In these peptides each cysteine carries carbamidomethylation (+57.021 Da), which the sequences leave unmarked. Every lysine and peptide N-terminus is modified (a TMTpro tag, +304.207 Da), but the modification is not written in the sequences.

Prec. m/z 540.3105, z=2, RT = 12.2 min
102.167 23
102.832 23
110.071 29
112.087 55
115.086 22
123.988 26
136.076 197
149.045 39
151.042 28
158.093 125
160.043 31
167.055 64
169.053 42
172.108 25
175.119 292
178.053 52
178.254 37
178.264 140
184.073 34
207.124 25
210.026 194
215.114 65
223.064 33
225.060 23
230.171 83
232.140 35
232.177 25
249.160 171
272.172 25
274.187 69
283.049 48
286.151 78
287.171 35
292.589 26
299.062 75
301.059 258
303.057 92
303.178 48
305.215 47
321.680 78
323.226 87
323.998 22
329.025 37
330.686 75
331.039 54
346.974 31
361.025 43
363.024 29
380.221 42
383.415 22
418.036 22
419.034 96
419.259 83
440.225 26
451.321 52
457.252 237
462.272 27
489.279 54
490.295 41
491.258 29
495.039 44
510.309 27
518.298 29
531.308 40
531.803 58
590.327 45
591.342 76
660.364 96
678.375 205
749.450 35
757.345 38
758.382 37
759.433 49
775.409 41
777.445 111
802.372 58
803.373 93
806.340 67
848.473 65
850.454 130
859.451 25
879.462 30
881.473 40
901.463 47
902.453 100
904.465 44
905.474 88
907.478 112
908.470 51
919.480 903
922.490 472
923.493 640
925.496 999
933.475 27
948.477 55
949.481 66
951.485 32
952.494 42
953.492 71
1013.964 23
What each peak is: 175.119 is y1, 232.140 is y2, 303.178 is y3, 489.279 is y5, 590.327 is y6, 419.259 is b1, 490.295 is b2, 591.342 is b3, 678.375 is b4, 777.445 is b5, 848.473 is b6, 158.093 is y1-NH3, 215.114 is y2-NH3, 286.151 is y3-NH3, 660.364 is b4-H2O, 759.433 is b5-H2O, 749.450 is a5, 531.308 is precursor-H2O^2, 531.803 is precursor-NH3^2, 112.087 is imm. R-NH3, 305.215 is tag ion
Interpretation: NATSVAGR
Match probability: 0.99
Mods: only the fixed ones
Precursor mass error: +0.8 ppm
Cleavages seen: 7 of 7
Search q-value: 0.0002
Measured neutral mass: 1078.606 Da
Order taken from the database: none

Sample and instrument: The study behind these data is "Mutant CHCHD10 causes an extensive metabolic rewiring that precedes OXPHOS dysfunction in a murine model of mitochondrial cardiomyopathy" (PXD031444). This one is from Mus musculus. Digestion enzyme: trypsin. Fragmentation by HCD; spectra measured on Orbitrap Fusion Lumos.